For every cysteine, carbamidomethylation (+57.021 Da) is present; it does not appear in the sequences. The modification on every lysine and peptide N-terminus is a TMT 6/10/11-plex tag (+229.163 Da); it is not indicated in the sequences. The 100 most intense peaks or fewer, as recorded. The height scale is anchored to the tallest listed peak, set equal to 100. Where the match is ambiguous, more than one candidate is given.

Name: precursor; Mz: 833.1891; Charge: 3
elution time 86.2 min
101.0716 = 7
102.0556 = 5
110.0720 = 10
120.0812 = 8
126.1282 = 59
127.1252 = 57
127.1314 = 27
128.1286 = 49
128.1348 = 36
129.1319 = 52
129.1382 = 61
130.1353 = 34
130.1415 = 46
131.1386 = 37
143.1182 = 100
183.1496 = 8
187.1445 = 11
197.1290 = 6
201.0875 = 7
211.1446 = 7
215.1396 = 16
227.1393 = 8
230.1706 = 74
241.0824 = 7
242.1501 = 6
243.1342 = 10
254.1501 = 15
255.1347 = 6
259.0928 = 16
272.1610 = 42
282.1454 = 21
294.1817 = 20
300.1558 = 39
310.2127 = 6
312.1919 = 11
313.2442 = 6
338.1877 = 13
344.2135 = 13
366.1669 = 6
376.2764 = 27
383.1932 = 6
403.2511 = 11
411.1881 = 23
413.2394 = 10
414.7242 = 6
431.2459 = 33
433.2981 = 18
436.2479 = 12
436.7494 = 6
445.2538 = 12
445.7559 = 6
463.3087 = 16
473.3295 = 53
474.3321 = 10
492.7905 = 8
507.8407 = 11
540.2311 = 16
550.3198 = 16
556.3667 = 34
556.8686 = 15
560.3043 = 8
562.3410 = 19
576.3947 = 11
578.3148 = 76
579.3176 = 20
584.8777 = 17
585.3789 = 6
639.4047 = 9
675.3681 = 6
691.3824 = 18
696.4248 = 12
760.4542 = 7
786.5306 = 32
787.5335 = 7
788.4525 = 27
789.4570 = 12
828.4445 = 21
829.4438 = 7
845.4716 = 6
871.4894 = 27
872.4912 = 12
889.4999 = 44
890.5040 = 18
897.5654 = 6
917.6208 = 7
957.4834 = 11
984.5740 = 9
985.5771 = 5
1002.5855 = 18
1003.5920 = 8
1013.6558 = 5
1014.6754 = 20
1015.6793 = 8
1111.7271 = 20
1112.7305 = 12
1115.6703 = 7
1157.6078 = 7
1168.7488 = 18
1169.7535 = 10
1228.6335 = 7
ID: NSFPITIITLGPPSKPK
Confidence: 0.99
PTMs: only the fixed ones | Elemental formula: C109[13C]12H200N23[15N]3O29 | Calculated monoisotopic mass: 2496.5288 Da | Cleavages seen: 14 of 16 | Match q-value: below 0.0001
Explained peaks:
| m/z | ion |
|---|---|
| 120.0812 | F immonium |
| 126.1282 | reporter |
| 127.1252 | reporter |
| 127.1314 | reporter |
| 128.1286 | reporter |
| 128.1348 | reporter |
| 129.1319 | reporter |
| 129.1382 | reporter |
| 130.1353 | reporter |
| 130.1415 | reporter |
| 131.1386 | reporter |
| 230.1706 | cleaved tag |
| 254.1501 | internal TLG-H2O |
| 272.1610 | internal TLG |
| 282.1454 | internal PPS |
| 294.1817 | internal PIT-H2O |
| 312.1919 | internal PIT |
| 344.2135 | b1 |
| 376.2764 | y1 |
| 403.2511 | a2 |
| 413.2394 | b2-H2O |
| 431.2459 | b2 |
| 473.3295 | y2 |
| 474.3321 | y2 iso1 |
| 507.8407 | y5^2 |
| 550.3198 | a3 |
| 556.3667 | y6^2 |
| 556.8686 | y6^2 iso1 |
| 560.3043 | b3-H2O |
| 578.3148 | b3 |
| 579.3176 | b3 iso1 |
| 584.8777 | y7^2 |
| 585.3789 | y7^2 iso1 |
| 639.4047 | internal PPSK |
| 675.3681 | b4 |
| 760.4542 | a5 |
| 788.4525 | b5 |
| 789.4570 | b5 iso1 |
| 871.4894 | b6-H2O |
| 872.4912 | b6-H2O iso1 |
| 889.4999 | b6 |
| 890.5040 | b6 iso1 |
| 917.6208 | y4 |
| 984.5740 | b7-H2O |
| 985.5771 | b7-H2O iso1 |
| 1002.5855 | b7 |
| 1003.5920 | b7 iso1 |
| 1014.6754 | y5 |
| 1015.6793 | y5 iso1 |
| 1111.7271 | y6 |
| 1112.7305 | y6 iso1 |
| 1115.6703 | b8 |
| 1168.7488 | y7 |
| 1169.7535 | y7 iso1 |

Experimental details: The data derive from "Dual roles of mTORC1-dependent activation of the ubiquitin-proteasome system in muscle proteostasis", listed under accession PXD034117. Species of origin: Mus musculus. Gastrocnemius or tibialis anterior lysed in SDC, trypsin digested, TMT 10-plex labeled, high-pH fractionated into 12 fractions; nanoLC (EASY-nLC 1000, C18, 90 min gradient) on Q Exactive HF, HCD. The sample: material: skeletal muscle. The digestion used trypsin. Measured on Q Exactive HF.